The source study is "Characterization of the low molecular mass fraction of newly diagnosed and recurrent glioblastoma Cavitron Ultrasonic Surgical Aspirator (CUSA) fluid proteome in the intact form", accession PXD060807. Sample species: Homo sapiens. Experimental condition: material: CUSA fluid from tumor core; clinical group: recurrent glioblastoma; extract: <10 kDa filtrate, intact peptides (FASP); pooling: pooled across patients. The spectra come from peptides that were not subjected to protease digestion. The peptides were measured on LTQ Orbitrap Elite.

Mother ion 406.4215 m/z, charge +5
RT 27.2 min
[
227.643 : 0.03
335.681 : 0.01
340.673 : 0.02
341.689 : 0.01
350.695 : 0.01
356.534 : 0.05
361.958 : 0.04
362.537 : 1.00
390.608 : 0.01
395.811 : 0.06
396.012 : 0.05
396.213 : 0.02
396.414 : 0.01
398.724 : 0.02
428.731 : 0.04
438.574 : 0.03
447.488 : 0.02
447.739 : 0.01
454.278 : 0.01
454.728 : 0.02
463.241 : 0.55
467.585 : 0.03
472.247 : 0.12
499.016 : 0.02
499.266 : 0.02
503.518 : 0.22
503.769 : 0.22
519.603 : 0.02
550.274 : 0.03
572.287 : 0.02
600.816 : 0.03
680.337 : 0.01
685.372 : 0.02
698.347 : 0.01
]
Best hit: QIRETSLDTKSVSEGHLK
Est. probability: 90%
Modified residues: none
Precursor mass error: +3.1 ppm
Bonds covered: 7 of 17
Organism: Homo sapiens
Measured neutral mass: 2027.071 Da
Annotated peaks:
y4++: 227.64
y6++: 335.68
y10+++: 362.54
y8++: 428.73
y12+++: 438.57
y4: 454.28
b8-H2O++: 463.24
y13+++: 467.59
b8++: 472.25
y11++: 600.82
b6-NH3: 698.35